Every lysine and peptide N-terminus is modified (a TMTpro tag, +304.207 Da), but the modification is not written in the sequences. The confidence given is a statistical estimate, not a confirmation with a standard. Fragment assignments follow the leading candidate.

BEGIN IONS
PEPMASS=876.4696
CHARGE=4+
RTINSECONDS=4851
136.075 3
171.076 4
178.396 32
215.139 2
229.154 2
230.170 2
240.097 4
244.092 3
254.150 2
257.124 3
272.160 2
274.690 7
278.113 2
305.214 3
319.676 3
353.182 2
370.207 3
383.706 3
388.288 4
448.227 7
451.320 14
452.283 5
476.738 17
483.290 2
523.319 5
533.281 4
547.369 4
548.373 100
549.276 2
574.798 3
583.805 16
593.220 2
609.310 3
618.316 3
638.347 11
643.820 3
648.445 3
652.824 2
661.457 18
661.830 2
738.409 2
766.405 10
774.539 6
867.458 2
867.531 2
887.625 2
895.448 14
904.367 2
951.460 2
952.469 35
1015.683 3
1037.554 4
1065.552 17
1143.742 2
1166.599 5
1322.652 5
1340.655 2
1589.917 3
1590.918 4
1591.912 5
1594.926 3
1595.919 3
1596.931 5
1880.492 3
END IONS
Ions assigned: 451.320 -> y1 +K; 548.373 -> y2 +P; 274.690 -> y2++; 661.457 -> y3 +L; 774.539 -> y4 +L; 887.625 -> y5 +L; 1015.683 -> y6 +Q; 1143.742 -> y7 +Q; 452.283 -> b1 +F; 523.319 -> b2 +A; 638.347 -> b3 +D; 766.405 -> b4 +Q; 895.448 -> b5 +E; 952.469 -> b6 +G; 1065.552 -> b7 +L; 1166.599 -> b8 +T; 1340.655 -> b10 +SS; 1322.652 -> b10-H2O; 738.409 -> a4; 867.458 -> a5; 1037.554 -> a7; 215.139 -> LT internal; 244.092 -> DQ internal; 254.150 -> GLT-H2O internal; 257.124 -> QQ internal; 272.160 -> GLT internal; 278.113 -> YN internal; 370.207 -> IQQ internal; 483.290 -> IQQL internal; 136.075 -> immonium Y; 305.214 -> whole tag
Call: FADQEGLTSSVGEYNENTIQQLLLPK
Estimated probability: 99%
Elemental formula: C143[13C]14H250N34[15N]4O51 | Theoretical neutral mass: 3501.8488 Da | Precursor mass error: +0.1 ppm | Bond coverage: 16 of 25 | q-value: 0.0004 | Protein: DASH complex subunit DAM1 (DAM1, P53267) | Residues: 41-66 | Taxon: Saccharomyces cerevisiae | Residues whose order the peaks leave open: V11-I19

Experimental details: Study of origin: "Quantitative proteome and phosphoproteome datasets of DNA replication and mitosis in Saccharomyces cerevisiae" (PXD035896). Biological source: Saccharomyces cerevisiae. Recorded for this sample: strain: W303; material: cells; genotype: wild type; medium: YEPD (yeast extract, peptone, glucose); method: TMT isobaric labelling. The proteins had been digested by trypsin. The method of fragmentation was HCD.